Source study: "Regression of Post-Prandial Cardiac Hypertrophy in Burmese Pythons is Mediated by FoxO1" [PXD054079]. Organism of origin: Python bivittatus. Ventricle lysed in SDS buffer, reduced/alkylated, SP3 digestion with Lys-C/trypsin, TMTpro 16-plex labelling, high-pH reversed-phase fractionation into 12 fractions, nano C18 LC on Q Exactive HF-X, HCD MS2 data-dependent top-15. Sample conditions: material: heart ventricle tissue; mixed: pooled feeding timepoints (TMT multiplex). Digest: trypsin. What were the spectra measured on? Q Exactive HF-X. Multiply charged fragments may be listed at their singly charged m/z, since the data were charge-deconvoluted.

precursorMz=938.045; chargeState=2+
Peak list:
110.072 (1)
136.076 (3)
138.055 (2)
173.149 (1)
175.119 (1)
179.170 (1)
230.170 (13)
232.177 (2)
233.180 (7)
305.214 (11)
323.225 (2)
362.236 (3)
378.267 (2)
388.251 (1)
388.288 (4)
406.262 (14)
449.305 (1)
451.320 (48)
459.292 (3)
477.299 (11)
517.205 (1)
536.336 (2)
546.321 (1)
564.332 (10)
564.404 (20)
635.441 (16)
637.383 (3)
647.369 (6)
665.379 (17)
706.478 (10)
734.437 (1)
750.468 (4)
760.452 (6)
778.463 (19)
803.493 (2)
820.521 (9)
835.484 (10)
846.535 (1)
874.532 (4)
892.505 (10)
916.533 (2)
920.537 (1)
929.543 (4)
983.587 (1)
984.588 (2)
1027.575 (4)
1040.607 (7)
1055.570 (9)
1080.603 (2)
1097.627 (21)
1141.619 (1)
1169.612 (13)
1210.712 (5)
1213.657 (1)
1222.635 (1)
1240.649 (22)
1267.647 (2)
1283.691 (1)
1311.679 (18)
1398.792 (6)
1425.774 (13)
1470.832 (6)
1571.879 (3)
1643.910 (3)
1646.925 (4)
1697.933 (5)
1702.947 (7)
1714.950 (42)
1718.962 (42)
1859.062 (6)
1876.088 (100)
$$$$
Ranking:
1. (+304.21)-TASTIGGYNAAIK(+304.21)	99%
Share of listed intensity explained: 55% | Bond coverage: 12 of 12 | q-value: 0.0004 | Protein: Rab3 GTPase-activating protein non-catalytic subunit (RAB3GAP2, A0A9F5IRE1) | Protein positions: 11-23 | Protein's organism: Python bivittatus | Observed mass: 1874.075 Da | Order taken from the database: none
Peak annotations: 136.076 imm(Y); 305.214 tag ion; 378.267 a1+; 406.262 b1+; 449.305 a2+; 451.320 y1+; 459.292 b2-H2O+; 477.299 b2+; 536.336 a3+; 546.321 b3-H2O+; 564.332 b3+; 564.404 y2+; 635.441 y3+; 637.383 a4+; 647.369 b4-H2O+; 665.379 b4+; 706.478 y4+; 750.468 a5+; 760.452 b5-H2O+; 778.463 b5+; 803.493 y5-NH3+; 820.521 y5+; 835.484 b6+; 892.505 b7+; 983.587 y6+; 1027.575 a8+; 1040.607 y7+; 1055.570 b8+; 1080.603 y8-NH3+; 1097.627 y8+; 1141.619 a9+; 1169.612 b9+; 1210.712 y9+; 1222.635 b10-H2O+; 1240.649 b10+; 1283.691 a11+; 1311.679 b11+; 1398.792 y11+